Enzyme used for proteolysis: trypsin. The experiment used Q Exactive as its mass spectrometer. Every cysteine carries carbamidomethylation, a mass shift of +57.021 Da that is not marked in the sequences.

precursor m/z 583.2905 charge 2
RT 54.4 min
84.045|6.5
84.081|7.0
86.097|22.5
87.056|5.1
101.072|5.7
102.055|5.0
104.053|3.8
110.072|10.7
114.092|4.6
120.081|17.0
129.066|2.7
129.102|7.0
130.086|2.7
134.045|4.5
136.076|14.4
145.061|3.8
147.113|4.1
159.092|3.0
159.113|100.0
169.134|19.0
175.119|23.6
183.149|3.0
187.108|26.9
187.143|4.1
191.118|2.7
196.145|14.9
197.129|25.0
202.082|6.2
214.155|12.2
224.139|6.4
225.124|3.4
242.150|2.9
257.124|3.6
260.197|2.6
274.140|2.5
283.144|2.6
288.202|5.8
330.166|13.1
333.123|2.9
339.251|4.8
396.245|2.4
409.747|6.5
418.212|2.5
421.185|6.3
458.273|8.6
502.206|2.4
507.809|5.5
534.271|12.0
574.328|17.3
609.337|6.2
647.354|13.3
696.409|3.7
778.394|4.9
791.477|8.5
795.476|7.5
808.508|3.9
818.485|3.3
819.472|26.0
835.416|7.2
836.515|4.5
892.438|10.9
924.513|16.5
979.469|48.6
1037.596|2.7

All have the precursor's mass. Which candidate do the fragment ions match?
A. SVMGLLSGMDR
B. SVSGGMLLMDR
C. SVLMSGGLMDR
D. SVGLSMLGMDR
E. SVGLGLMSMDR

Choice B, SVSGGMLLMDR.

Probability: 99%
Peak assignments:
- y1, 175.119
- y3, 421.185
- y4, 534.271
- y5, 647.354
- y6, 778.394
- y7, 835.416
- y7^2, 418.212
- y8, 892.438
- y9, 979.469
- b2, 187.108
- b3, 274.140
- a2, 159.113
- int(SG), 145.061
- int(SGG), 202.082
- int(SGGM), 333.123
- Imm-L/I, 86.097
- Imm-M, 104.053